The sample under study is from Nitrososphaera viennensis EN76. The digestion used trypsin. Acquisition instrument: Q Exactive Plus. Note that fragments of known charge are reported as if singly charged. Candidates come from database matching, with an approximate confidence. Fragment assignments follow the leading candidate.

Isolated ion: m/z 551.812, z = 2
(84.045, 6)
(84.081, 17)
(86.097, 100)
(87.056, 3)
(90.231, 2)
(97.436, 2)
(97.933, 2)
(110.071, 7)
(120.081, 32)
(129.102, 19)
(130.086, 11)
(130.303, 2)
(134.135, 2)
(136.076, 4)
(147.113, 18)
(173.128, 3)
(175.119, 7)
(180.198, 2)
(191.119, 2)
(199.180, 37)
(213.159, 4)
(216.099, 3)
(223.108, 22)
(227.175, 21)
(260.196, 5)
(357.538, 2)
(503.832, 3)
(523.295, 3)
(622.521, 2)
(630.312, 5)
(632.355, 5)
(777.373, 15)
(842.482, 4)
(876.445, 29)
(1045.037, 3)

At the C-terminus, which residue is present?
R, that is, arginine.

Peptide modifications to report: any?
No, nothing to report.

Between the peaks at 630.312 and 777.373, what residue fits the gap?
Between the peaks lies a gap of 147.061, matching phenylalanine (F), for which the residue mass is 147.068.

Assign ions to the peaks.
* 175.119 = y(1)
* 630.312 = y(5)
* 777.373 = y(6)
* 876.445 = y(7)
* 227.175 = b(2)
* 199.180 = a(2)
* 213.159 = int. IV
* 86.097 = L/I immonium
* 87.056 = N immonium
* 110.071 = H immonium
* 120.081 = F immonium

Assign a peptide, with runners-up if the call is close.
LIVFNFHGR
Conf.: 0.95
Not ruled out: none found

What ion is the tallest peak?
The signal at m/z 86.097 corresponds to L/I immonium, namely the immonium ion of leucine or isoleucine.

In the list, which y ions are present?
y1, y5, y6 and y7.

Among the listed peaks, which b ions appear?
b2.